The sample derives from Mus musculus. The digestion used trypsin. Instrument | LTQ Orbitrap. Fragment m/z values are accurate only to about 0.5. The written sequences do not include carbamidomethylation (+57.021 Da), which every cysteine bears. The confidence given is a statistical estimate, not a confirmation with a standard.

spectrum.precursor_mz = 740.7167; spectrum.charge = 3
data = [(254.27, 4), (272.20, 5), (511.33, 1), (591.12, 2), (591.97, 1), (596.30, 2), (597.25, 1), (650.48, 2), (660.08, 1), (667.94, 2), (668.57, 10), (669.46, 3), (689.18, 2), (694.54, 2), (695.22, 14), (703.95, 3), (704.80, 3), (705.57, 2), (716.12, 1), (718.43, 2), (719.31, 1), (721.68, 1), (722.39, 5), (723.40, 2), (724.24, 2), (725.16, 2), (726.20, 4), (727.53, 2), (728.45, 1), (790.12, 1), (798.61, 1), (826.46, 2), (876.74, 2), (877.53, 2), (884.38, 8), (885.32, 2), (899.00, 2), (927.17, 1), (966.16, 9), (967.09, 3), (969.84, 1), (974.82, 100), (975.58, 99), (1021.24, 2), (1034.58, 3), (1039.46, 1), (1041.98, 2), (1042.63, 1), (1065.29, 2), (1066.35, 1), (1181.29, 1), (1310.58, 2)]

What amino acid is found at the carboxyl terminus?
Residue: lysine (K).

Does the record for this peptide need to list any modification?
Yes, specifically a heavy SILAC label on K2 and a heavy SILAC label on K18.

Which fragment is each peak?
{"b2-H2O": 254.27, "b2": 272.20, "b11²⁺": 668.57, "y17³⁺": 695.22, "y7": 884.38, "y7+i": 885.32, "y16-H2O²⁺": 966.16, "y16²⁺": 974.82, "b17²⁺": 1034.58}

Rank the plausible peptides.
1) HK(+6)PVTNQVECHPYLTQEK(+6) - 99%

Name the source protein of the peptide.
Aldose reductase-related protein 2 (Akr1b8, P45377), residues 178 to 195; number of other genes with the same peptide: 1.

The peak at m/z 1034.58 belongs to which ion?
m/z 1034.58: b17²⁺, the first 17 residues (HKPVTNQVECHPYLTQE), charge 2+.

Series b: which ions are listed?
b2, b11 and b17.